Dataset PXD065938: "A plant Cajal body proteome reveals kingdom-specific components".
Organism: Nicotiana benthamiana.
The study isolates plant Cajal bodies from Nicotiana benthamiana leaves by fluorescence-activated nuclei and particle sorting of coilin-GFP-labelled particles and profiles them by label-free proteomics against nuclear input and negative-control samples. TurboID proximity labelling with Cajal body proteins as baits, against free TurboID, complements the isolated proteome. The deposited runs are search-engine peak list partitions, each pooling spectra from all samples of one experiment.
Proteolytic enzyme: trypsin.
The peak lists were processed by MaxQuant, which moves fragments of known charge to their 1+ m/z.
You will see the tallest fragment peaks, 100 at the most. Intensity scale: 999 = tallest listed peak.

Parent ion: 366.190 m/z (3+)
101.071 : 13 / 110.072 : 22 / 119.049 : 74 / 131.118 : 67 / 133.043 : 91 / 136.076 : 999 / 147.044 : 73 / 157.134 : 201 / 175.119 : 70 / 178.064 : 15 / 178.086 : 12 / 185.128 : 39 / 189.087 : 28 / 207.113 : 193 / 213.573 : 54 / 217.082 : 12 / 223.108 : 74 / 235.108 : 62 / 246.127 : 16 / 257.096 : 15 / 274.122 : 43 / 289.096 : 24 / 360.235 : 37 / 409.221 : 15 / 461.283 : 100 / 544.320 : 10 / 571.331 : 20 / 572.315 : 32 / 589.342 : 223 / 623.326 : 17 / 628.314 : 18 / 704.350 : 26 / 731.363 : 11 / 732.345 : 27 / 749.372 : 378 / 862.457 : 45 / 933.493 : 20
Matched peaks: 101.071 (imm. Q) | 133.043 (imm. C(cam)) | 136.076 (imm. Y) | 157.134 (internal AL-28) | 175.119 (y1) | 185.128 (internal AL) | 207.113 (a2) | 235.108 (b2) | 246.127 (internal LC[+57.0215]-28) | 274.122 (internal LC[+57.0215]) | 289.096 (internal C[+57.0215]Q) | 360.235 (y2) | 461.283 (y3) | 571.331 (y4-18) | 572.315 (y4-17) | 589.342 (y4) | 731.363 (y5-18) | 732.345 (y5-17) | 749.372 (y5) | 862.457 (y6) | 933.493 (y7)
Peptide matches: {"YALC[+57.0215]QTK[+57.0215]R": 0.90}
Elemental formula: C46H77N15O14S; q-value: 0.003; Measured neutral mass: 1095.548 Da; Order not shown by the fragments: none